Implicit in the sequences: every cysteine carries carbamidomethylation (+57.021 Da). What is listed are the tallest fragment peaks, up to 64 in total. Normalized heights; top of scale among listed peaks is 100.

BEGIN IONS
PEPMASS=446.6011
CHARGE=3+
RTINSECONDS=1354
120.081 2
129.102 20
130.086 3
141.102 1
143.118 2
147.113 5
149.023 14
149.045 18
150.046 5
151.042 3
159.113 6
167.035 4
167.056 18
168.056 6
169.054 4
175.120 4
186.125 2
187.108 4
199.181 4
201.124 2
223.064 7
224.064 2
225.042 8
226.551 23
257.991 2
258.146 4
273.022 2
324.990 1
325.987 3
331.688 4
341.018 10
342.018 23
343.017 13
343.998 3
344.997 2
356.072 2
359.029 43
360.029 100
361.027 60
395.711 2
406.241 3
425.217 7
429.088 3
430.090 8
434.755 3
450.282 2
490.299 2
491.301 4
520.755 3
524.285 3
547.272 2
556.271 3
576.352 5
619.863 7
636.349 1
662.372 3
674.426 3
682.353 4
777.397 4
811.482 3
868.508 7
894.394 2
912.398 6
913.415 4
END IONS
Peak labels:
  129.102 y1-H2O
  868.508 y9
  619.863 y13(2+)
  159.113 a2
  576.352 y12(2+)
  147.113 y1
  187.108 b2
  491.301 y10(2+)
  130.086 y1-NH3
  674.426 y7
  434.755 y9(2+)
  406.241 y8(2+)
  811.482 y8
  490.299 y5
Call: VSGLIGHAISAGKK (0.90)
Modifications: none; Mass error: -0.9 ppm; Intensity explained: 14%

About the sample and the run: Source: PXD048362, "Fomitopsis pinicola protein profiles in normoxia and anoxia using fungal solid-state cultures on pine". Biological source: Fomitopsis pinicola. Proteins were cut into peptides with trypsin. MS instrument: Orbitrap Exploris 480.